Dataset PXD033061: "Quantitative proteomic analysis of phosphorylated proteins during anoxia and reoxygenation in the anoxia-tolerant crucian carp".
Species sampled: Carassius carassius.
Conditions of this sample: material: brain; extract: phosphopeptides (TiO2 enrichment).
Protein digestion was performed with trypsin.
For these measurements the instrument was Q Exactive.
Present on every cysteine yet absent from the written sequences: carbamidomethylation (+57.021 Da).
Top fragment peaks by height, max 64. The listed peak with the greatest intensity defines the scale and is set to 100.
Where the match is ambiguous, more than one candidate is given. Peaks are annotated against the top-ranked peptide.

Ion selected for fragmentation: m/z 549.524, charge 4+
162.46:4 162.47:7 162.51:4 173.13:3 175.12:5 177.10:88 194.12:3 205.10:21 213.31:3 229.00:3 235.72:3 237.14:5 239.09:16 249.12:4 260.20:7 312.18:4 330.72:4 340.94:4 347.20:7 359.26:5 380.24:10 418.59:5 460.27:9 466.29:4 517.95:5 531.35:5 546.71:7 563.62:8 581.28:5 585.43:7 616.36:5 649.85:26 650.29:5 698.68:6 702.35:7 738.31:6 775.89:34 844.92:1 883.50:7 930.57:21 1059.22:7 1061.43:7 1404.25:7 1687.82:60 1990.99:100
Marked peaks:
| m/z | ion |
|---|---|
| 260.20 | y2 |
| 359.26 | y3 |
| 930.57 | y9 |
| 702.35 | y13++ |
| 775.89 | y14++ |
| 1687.82 | y15 |
| 1990.99 | y18 |
| 205.10 | b2 |
| 177.10 | a2 |
| 237.14 | internal-VH |
Top hit: GFGFVHFEDNDSADKAVVLK
Estimated confidence: 90%
Calculated mass: 2194.0695 Da; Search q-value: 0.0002; Neutral mass: 2194.067 Da; Order not shown by the fragments: G1-F2, G3-V5, E8-D11, S12-V17, L19-K20